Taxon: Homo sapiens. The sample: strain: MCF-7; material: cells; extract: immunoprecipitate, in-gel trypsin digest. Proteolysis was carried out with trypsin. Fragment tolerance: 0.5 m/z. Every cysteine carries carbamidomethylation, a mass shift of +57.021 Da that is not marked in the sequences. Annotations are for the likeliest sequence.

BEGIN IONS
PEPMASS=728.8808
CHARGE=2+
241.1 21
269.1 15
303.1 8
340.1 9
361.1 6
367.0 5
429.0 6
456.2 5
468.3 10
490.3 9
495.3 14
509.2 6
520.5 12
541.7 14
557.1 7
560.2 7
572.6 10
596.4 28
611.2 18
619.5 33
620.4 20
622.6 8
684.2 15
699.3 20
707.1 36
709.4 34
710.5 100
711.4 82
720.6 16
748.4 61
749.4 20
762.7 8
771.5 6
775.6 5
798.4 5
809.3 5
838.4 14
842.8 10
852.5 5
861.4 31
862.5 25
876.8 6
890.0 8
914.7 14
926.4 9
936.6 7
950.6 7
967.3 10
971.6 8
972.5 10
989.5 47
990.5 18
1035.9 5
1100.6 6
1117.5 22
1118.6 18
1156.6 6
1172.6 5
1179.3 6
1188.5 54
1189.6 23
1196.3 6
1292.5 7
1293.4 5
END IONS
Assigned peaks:
* 361.1 = y3 +TIK
* 490.3 = y4 +E
* 619.5 = y5 +E
* 748.4 = y6 +E
* 861.4 = y7 +I
* 989.5 = y8 +Q
* 495.3 = y8(2+)
* 1117.5 = y9 +Q
* 1188.5 = y10 +A
* 269.1 = b2 +[+26.0157]-EL
* 340.1 = b3 +A
* 468.3 = b4 +Q
* 596.4 = b5 +Q
* 709.4 = b6 +I
* 838.4 = b7 +E
* 971.6 = y8-H2O
* 972.5 = y8-NH3
* 1100.6 = y9-NH3
* 950.6 = b8-NH3
* 1292.5 = b11-H2O
* 241.1 = a2
* 749.4 = y6 iso1
* 990.5 = y8 iso1
* 1118.6 = y9 iso1
* 1189.6 = y10 iso1
* 1293.4 = b11-H2O iso1
Top candidate: [+26.0157]-ELAQQIEEETIK (prob. 85%); something unlisted (prob. 15%)
Theoretical neutral mass: 1455.7457 Da
Bond coverage: 8 of 11
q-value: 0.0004